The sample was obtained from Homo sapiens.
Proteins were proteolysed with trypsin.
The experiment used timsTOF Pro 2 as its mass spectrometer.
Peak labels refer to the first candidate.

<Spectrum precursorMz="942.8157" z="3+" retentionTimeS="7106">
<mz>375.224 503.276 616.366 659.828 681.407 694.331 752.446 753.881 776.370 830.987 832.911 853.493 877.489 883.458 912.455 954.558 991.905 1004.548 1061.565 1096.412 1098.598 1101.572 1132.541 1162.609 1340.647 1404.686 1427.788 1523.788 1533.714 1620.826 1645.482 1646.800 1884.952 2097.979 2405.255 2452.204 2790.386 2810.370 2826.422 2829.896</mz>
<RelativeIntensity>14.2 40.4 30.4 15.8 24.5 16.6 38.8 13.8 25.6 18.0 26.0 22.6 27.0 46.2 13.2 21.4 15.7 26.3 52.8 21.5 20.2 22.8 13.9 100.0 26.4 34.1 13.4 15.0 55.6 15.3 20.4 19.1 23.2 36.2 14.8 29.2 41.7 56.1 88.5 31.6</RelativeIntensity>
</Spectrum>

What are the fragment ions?
375.224 y3 +DLK, 503.276 y4 +Q, 616.366 y5 +L, 1004.548 y8 +QM(ox)L, 1061.565 y9 +G, 1162.609 y10 +T, 681.407 b7, 752.446 b8 +A, 853.493 b9 +T, 1101.572 b11 +TM(ox), 1404.686 b14 +TDS, 776.370 b15^2 +F, 832.911 b16^2 +L, 883.458 b17^2 +T, 2097.979 b20 +GQM(ox), 2452.204 b23 +LLQ, 1340.647 b25^2 +DL, 694.331 b14-NH3^2, 1533.714 b15-H2O, 1646.800 b16-H2O, 2826.422 prec

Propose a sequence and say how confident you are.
{"RGPTGVIATTM(ox)TDSFLTGQM(ox)LLQDLK": "99%"}

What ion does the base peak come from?
At m/z 1162.609 the ion is y10, which denotes the last 10 residues (TGQMLLQDLK), charge 1+.

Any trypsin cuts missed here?
No cut occurred after R1, so the count is 1.